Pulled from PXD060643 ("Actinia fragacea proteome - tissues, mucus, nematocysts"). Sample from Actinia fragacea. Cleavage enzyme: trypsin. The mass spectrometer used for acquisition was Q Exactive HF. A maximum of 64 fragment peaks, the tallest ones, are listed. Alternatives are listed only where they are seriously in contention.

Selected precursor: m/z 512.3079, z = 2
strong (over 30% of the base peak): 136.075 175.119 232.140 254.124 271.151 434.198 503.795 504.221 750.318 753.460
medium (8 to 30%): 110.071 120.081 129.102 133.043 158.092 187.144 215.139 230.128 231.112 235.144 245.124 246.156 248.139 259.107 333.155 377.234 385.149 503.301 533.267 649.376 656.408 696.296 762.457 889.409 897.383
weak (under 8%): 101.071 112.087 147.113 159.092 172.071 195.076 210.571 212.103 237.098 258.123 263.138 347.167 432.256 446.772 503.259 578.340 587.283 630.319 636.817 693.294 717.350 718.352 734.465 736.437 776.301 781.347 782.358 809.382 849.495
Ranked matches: {"NRPPLALSR": 0.99}
Modifications: none | Elemental formula: C44H78N16O12 | Calculated monoisotopic mass: 1022.5985 Da | Intensity explained: 39% | Cleavages seen: 6 of 8 | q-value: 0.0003 | Residues whose order the peaks leave open: N1-R2, P4-L5
Interpreted peaks:
112.09: Imm-R-NH3
158.09: y(1)-NH3
175.12: y(1)
245.12: y(2)-NH3
254.12: b(2)-NH3
271.15: b(2)
377.23: y(7)++
446.77: y(8)-NH3++
503.30: p-H2O++
503.80: p-NH3++
578.34: b(5)
649.38: b(6)
656.41: y(6)
734.47: a(7)
736.44: y(7)-NH3
753.46: y(7)
762.46: b(7)
849.50: b(8)
Likely interfering peptide: QFGC(cam)VSDGR (2+), giving y(2) 232.14, b(3) 333.16, y(3) 347.17, y(4) 434.20, y(5) 533.27, y(6) 693.29, y(7) 750.32, y(8) 897.38